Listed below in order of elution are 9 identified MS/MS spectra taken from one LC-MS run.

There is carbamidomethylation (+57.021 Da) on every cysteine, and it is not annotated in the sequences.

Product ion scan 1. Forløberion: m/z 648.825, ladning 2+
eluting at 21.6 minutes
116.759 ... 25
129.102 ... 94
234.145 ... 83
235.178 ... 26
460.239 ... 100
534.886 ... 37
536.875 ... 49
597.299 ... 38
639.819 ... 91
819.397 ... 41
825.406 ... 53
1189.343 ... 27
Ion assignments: 129.102 y1-H2O | 234.145 y2 | 460.239 y4 | 597.299 y5 | 639.819 parent-H2O++ | 819.397 b7-H2O | 825.406 y7
Peptide call: EDKVDIHPESK (confidence 0.90)
Stretches of unproven order: E1-V4, D5-I6, P8-E9, S10-K11

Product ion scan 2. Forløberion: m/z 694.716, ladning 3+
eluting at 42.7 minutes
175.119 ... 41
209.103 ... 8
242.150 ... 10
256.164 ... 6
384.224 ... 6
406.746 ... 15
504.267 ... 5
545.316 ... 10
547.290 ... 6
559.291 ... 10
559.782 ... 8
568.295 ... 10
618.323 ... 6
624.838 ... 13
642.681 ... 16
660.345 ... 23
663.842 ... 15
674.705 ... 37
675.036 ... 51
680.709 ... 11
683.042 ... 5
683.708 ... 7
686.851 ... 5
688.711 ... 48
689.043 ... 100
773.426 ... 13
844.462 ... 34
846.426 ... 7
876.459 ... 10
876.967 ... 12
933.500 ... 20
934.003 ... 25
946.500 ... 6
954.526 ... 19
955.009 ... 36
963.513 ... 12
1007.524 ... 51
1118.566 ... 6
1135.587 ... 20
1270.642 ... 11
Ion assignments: 175.119 y1 | 406.746 y6++ | 642.681 y17+++ | 688.711 parent-H2O+++ | 689.043 parent-NH3+++ | 846.426 b8 | 876.459 b16++ | 876.967 y15-NH3++ | 954.526 b17++ | 955.009 y17-NH3++ | 963.513 y17++ | 1270.642 b12
Peptide call: RVGGANYQVPVEVRPERR (confidence 0.90)
Stretches of unproven order: V2-Q8, V9-E12, V13-E16

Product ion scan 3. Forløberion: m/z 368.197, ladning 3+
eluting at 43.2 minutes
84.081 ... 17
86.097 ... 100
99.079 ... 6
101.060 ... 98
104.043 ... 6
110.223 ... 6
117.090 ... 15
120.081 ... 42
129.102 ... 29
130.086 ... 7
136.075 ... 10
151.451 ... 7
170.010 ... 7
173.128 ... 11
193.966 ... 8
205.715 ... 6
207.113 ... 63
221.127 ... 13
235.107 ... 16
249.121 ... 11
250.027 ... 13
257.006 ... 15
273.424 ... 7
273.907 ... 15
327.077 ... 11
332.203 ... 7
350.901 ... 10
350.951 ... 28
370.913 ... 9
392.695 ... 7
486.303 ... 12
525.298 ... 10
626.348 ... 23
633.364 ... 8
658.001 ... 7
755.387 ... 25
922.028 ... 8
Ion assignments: 84.081 immonium K-NH3 | 86.097 immonium L/I | 120.081 immonium F | 129.102 y1-H2O | 130.086 y1-NH3 | 136.075 immonium Y | 173.128 a2 | 525.298 y4 | 626.348 y5 | 755.387 y6
Peptide call: LSFETSYKK (confidence 0.90)
Stretches of unproven order: L1-F3, S6-K9

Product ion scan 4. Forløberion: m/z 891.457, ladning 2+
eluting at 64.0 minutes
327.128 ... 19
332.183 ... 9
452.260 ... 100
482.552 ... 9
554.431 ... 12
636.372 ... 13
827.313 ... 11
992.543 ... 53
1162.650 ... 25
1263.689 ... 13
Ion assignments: 327.128 b3-H2O | 452.260 y4 | 636.372 y6 | 992.543 y10 | 1162.650 y12 | 1263.689 y13
Peptide call: ESQSSTGIGEGIAIPHAK (confidence 0.90)
Stretches of unproven order: E1-S5, G7-I8, G9-I12, A13-I14, P15-K18

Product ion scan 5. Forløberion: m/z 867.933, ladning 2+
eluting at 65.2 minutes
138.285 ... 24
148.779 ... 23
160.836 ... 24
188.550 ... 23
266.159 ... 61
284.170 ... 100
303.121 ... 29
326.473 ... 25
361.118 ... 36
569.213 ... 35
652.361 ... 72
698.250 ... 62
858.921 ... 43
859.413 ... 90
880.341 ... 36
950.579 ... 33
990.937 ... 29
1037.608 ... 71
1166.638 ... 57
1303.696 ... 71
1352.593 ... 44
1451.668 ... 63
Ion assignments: 266.159 y2-H2O | 284.170 y2 | 361.118 b3 | 569.213 b5 | 652.361 y11++ | 698.250 b6 | 858.921 parent-H2O++ | 859.413 parent-NH3++ | 950.579 y8 | 1037.608 y9 | 1166.638 y10 | 1303.696 y11 | 1451.668 b13
Peptide call: NDMAHESLVNQLVHK (confidence 0.90)
Stretches of unproven order: N1-M3, L8-V13, H14-K15

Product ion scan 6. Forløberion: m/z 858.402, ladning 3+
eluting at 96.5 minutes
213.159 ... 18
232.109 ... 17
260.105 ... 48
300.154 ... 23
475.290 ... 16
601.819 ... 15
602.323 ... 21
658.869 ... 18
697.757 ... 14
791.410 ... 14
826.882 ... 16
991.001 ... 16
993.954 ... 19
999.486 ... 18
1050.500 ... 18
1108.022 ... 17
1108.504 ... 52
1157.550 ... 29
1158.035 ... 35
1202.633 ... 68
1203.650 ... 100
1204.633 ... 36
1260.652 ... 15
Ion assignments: 232.109 a2 | 260.105 b2 | 602.323 y10++ | 993.954 y17++ | 1050.500 y18++ | 1108.022 y19++ | 1157.550 y20++ | 1260.652 y11
Peptide call: VCVDICSQVDHGTLIETQDLDR (confidence 0.90)
Stretches of unproven order: V1-C2, C6-H11, T13-R22

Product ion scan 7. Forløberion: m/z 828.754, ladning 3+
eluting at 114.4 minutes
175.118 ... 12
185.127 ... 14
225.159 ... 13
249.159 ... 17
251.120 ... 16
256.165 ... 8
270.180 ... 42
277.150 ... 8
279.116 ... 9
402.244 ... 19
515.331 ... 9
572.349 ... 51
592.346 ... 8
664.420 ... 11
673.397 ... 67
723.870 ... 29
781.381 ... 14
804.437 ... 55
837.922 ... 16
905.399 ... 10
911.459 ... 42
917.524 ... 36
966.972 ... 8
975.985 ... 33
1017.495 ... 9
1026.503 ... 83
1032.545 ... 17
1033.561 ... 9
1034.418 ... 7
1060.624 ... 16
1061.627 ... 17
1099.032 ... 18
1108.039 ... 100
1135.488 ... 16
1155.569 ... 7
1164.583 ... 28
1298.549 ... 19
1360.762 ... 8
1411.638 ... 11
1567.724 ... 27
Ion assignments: 175.118 y1 | 270.180 b3 | 402.244 y3 | 515.331 y4 | 572.349 y5 | 673.397 y6 | 723.870 y12++ | 781.381 y13++ | 804.437 y7 | 837.922 y14++ | 911.459 y15++ | 917.524 y8 | 966.972 y16-H2O++ | 975.985 y16++ | 1017.495 y17-H2O++ | 1026.503 y17++ | 1032.545 y9 | 1099.032 y18-H2O++ | 1108.039 y18++ | 1155.569 b20++ | 1164.583 y19++ | 1567.724 b13
Peptide call: GVIYTEFIDREEDIMTGIVQR (confidence 0.99)
Stretches of unproven order: G1-V2, R10-E12, V19-Q20

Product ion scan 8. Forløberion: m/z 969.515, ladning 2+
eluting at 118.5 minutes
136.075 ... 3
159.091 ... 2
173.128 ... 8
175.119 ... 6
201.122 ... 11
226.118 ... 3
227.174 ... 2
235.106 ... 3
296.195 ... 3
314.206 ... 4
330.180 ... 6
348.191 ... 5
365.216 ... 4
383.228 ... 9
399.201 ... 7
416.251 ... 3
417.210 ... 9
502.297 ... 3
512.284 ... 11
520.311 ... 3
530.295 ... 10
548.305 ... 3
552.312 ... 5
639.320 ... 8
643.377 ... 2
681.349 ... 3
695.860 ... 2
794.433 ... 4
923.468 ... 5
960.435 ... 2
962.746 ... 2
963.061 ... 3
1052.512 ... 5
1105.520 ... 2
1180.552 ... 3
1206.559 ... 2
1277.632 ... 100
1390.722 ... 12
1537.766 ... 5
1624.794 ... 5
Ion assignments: 136.075 immonium Y | 173.128 a2 | 175.119 y1 | 201.122 b2 | 226.118 internal-PQ | 227.174 internal-IL | 235.106 internal-SF | 296.195 b3-H2O | 314.206 b3 | 330.180 internal-LSF-H2O | 348.191 internal-LSF | 383.228 b4-H2O | 520.311 a5 | 530.295 b5-H2O | 548.305 b5 | 552.312 y4 | 639.320 y10++ | 643.377 b6-H2O | 681.349 y5 | 695.860 y11++ | 794.433 y6 | 923.468 y7 | 1052.512 y8 | 1277.632 y10 | 1390.722 y11 | 1537.766 y12 | 1624.794 y13
Peptide call: SILSFLPQEEIETYIR (confidence 0.99)
Stretches of unproven order: S1-I2, P7-Q8, T13-I15

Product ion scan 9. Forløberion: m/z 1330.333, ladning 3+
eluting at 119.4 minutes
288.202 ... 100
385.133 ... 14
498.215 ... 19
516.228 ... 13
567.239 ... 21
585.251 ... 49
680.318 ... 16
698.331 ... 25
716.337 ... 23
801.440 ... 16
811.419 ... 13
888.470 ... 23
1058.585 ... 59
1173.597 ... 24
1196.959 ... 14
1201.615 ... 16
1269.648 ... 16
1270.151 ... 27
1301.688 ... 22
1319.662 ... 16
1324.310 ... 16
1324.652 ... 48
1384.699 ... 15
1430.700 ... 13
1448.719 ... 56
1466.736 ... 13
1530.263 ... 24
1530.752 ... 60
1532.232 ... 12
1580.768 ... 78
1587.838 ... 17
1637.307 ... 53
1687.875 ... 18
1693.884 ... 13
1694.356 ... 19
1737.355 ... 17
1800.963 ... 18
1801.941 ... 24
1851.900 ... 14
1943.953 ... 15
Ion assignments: 288.202 y2 | 385.133 b4-H2O | 498.215 b5-H2O | 516.228 b5 | 585.251 b6-H2O | 698.331 b7-H2O | 716.337 b7 | 801.440 y7 | 811.419 b8-H2O | 888.470 y8 | 1058.585 y10 | 1173.597 y11 | 1269.648 y23++ | 1270.151 y23++ isotope | 1301.688 y12 | 1324.310 parent-H2O+++ | 1324.652 parent-NH3+++ | 1384.699 y25++ | 1448.719 y27++ | 1530.263 y28++ | 1530.752 y28++ isotope | 1580.768 y29++ | 1637.307 y30++ | 1693.884 y31++ | 1737.355 y32++ | 1801.941 y16 | 1943.953 y18
Peptide call: EGTDLSIITYGAMVHESLKAAEELEKDGISAEVVDLR (confidence 0.90)
Stretches of unproven order: E1-L5, G11-A12, M13-V14, H15-K19, E22-E25, G28-I29, A31-D35, L36-R37

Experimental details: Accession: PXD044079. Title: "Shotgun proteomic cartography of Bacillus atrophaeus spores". The sample under study is from Bacillus atrophaeus ATCC 9372. Sample conditions: strain: ATCC 9372; material: spores; extract: SDS-PAGE single band, trypsin digest. Peptides were produced with trypsin as the protease. Spectrometer: Q Exactive HF.